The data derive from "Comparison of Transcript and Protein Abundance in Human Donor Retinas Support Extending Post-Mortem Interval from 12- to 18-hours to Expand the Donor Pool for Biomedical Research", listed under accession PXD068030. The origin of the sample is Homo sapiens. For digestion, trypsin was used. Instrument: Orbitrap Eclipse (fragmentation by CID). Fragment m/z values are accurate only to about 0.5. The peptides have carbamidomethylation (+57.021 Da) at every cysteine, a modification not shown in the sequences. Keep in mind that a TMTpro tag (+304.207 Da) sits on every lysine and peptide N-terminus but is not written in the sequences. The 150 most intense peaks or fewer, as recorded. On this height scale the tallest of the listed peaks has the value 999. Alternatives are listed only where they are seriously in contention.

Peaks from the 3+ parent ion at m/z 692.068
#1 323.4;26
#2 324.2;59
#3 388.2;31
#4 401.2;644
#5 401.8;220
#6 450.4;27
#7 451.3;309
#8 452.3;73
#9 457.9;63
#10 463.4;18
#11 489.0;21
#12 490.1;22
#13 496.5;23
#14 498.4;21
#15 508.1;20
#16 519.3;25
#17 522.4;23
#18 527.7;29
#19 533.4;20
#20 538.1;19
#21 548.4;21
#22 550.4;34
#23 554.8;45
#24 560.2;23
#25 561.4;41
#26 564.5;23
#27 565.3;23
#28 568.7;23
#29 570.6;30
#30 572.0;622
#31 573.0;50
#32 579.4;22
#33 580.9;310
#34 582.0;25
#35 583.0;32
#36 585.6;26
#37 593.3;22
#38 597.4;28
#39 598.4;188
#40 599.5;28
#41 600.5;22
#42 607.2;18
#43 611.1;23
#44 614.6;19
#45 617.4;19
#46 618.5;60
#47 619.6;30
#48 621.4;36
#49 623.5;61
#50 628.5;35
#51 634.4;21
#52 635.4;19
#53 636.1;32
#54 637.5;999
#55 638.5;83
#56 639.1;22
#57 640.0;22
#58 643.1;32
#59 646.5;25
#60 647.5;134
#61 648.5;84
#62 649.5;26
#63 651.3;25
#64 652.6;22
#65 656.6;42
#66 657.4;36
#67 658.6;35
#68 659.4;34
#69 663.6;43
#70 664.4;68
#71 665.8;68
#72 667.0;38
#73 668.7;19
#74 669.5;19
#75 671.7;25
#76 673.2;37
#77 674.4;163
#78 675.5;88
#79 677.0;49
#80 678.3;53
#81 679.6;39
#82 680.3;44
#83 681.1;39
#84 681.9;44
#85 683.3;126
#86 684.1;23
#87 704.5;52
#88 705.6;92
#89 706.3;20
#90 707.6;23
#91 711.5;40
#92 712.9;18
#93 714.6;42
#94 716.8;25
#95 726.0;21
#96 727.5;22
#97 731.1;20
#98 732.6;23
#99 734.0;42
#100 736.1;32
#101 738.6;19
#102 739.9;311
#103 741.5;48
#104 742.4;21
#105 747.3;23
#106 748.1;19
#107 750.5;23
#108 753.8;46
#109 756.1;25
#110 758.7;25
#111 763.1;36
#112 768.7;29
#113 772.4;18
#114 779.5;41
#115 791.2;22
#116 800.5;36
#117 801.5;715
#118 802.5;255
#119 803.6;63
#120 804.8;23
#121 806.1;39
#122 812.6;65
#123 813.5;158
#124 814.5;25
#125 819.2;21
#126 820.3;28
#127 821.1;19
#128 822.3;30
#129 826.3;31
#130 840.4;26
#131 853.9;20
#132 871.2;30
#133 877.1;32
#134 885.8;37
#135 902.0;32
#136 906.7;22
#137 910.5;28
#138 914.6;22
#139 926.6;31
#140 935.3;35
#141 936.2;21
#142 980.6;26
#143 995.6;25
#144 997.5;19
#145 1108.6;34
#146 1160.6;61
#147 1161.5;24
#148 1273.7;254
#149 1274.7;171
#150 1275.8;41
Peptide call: FDFPVSYLPGPVK
P(correct): 99%
Alternatives: none
Calculated monoisotopic mass: 2073.1796 Da | Intensity explained: 48% | Cleavages seen: 8 of 12 | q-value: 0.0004 | Protein: Sphingomyelin phosphodiesterase 4 (SMPD4, Q9NXE4) | Taxon: Homo sapiens | Neutral mass: 2073.182 Da | Stretches of unproven order: F1-V5
Labelled peaks: 451.3 -> y1, 550.4 -> y2, 647.5 -> y3, 704.5 -> y4, 801.5 -> y5, 401.2 -> y5++, 914.6 -> y6, 910.5 -> b5, 997.5 -> b6, 1160.6 -> b7, 580.9 -> b7++, 1273.7 -> b8, 637.5 -> b8++, 572.0 -> b7-H2O++, 705.6 -> b10-H2O++, 802.5 -> y5 M+1, 1161.5 -> b7 M+1, 1274.7 -> b8 M+1